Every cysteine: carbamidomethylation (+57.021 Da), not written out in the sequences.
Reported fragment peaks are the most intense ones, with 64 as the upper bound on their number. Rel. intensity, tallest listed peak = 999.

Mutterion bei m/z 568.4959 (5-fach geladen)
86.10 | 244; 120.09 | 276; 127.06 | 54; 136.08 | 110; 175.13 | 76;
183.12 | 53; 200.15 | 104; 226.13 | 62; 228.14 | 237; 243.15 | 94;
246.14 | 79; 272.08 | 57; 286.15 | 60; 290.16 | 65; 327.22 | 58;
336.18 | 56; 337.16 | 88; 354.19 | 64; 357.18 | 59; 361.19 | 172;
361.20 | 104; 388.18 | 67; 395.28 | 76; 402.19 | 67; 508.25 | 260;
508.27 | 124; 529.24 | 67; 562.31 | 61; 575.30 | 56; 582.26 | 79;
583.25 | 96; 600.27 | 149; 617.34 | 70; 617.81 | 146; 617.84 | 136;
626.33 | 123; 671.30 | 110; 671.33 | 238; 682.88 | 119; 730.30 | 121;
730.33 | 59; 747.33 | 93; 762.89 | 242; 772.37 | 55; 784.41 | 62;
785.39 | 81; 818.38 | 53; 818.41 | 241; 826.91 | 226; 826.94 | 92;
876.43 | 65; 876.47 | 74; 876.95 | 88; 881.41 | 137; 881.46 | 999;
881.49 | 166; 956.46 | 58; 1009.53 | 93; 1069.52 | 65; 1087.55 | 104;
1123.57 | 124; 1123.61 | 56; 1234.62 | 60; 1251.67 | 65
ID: GDLENAFLNLVQCIQNKPLYFADR
Match confidence: 99%
Other possibilities: none found
PTMs: only the fixed ones; Chemical formula: C127H196N34O38S; Bond coverage: 14 of 23; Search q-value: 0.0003; Neutral mass: 2837.443 Da; Stretches of unproven order: G1-A6, L8-L10, A22-R24
Identified fragments:
  881.46 y7+
  508.25 y4+
  762.89 y12++
  818.41 y13-NH3++
  671.33 y5+
  826.91 y13++
  361.19 y3+
  600.27 b6+
  617.81 y10-NH3++
  1123.57 y9+
  626.33 y10++
  730.30 b7-NH3+
  682.88 y11++
  1087.55 b10+
  583.25 b6-NH3+
  747.33 b7+
  1009.53 y8+
  582.26 b6-H2O+
  617.34 y10-H2O++
  1069.52 b10-H2O+
  1251.67 y10+
  784.41 y6+
  562.31 y9++
  1234.62 y10-NH3+
  357.18 int. LEN
  956.46 b9-H2O+

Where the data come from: Sample species: Homo sapiens. Human dermal fibroblast proteome digested, analysed without prefractionation on a two-meter-long monolithic silica C18 capillary column coupled to a TripleTOF 5600; searched with ProteinPilot, X!Tandem and Comet at 1% FDR. The proteins were cleaved with trypsin. Spectrometer: TripleTOF 5600.